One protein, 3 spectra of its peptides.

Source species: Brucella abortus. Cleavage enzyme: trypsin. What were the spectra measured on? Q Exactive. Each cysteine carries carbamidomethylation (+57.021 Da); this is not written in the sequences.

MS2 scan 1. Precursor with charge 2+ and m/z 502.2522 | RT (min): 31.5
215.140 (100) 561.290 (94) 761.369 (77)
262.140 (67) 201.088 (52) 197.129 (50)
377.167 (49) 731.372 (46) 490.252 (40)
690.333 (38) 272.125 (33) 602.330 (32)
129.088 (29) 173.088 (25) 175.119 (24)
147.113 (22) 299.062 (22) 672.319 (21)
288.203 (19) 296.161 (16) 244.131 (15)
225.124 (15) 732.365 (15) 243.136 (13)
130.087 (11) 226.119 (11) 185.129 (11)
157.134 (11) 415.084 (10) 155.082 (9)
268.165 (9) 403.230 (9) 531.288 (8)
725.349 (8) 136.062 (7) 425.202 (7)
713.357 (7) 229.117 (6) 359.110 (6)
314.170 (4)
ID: ELAEALDDK
Assignment confidence: almost certain, 99%
Interpreted peaks:
215.140 (100) [a2] 561.290 (94) [y5] 761.369 (77) [y7]
262.140 (67) [y2] 201.088 (52) [AE internal] 197.129 (50) [unassigned]
377.167 (49) [y3] 731.372 (46) [unassigned] 490.252 (40) [y4]
690.333 (38) [y6] 272.125 (33) [AEA internal] 602.330 (32) [unassigned]
129.088 (29) [unassigned] 173.088 (25) [unassigned] 175.119 (24) [unassigned]
147.113 (22) [y1] 299.062 (22) [unassigned] 672.319 (21) [y6-H2O]
288.203 (19) [unassigned] 296.161 (16) [b3-H2O] 244.131 (15) [y2-H2O]
225.124 (15) [b2-H2O] 732.365 (15) [unassigned] 243.136 (13) [b2]
130.087 (11) [y1-NH3] 226.119 (11) [unassigned] 185.129 (11) [LA internal]
157.134 (11) [LA-CO internal] 415.084 (10) [unassigned] 155.082 (9) [unassigned]
268.165 (9) [unassigned] 403.230 (9) [unassigned] 531.288 (8) [unassigned]
725.349 (8) [unassigned] 136.062 (7) [unassigned] 425.202 (7) [b4-H2O]
713.357 (7) [unassigned] 229.117 (6) [LD internal] 359.110 (6) [unassigned]
314.170 (4) [b3]

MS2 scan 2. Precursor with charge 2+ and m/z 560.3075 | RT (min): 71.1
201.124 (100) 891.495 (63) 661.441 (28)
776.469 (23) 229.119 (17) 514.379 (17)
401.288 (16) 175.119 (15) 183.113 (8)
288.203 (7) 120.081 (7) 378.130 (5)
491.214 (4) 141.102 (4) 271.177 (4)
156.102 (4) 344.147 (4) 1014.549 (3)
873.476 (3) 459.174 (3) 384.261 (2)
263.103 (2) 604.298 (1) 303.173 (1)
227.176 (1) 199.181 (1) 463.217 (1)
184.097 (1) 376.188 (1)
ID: DLDDFIILR
Assignment confidence: almost certain, 99%
Interpreted peaks:
201.124 (100) [a2] 891.495 (63) [y7] 661.441 (28) [y5]
776.469 (23) [y6] 229.119 (17) [b2] 514.379 (17) [unassigned]
401.288 (16) [y3] 175.119 (15) [y1] 183.113 (8) [unassigned]
288.203 (7) [y2] 120.081 (7) [immonium F] 378.130 (5) [DDF internal]
491.214 (4) [LDDF internal] 141.102 (4) [unassigned] 271.177 (4) [y2-NH3]
156.102 (4) [unassigned] 344.147 (4) [b3] 1014.549 (3) [unassigned]
873.476 (3) [unassigned] 459.174 (3) [b4] 384.261 (2) [y3-NH3]
263.103 (2) [DF internal] 604.298 (1) [unassigned] 303.173 (1) [unassigned]
227.176 (1) [II internal] 199.181 (1) [II-CO internal] 463.217 (1) [unassigned]
184.097 (1) [unassigned] 376.188 (1) [DFI internal]

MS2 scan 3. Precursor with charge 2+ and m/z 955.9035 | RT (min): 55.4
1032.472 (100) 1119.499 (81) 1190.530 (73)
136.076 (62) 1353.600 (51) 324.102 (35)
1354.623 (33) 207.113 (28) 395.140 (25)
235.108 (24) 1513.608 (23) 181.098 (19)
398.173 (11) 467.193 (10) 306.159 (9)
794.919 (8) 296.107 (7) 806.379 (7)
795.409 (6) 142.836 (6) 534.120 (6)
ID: AYYCYASPEELEEMR
Assignment confidence: almost certain, 99%
Interpreted peaks:
1032.472 (100) [y8] 1119.499 (81) [y9] 1190.530 (73) [y10]
136.076 (62) [immonium Y] 1353.600 (51) [y11] 324.102 (35) [YC internal]
1354.623 (33) [unassigned] 207.113 (28) [a2] 395.140 (25) [CYA internal]
235.108 (24) [b2] 1513.608 (23) [y12] 181.098 (19) [unassigned]
398.173 (11) [b3] 467.193 (10) [unassigned] 306.159 (9) [y2]
794.919 (8) [unassigned] 296.107 (7) [YC-CO internal] 806.379 (7) [y6]
795.409 (6) [unassigned] 142.836 (6) [unassigned] 534.120 (6) [unassigned]

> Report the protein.
Glutamate--tRNA ligase 2 (gltX2, Q57CZ2).

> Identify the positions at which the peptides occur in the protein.
AYYCYASPEELEEMR (97-111), DLDDFIILR (169-177), ELAEALDDK (338-346).

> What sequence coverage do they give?
33 of the 473 residues, or 7%.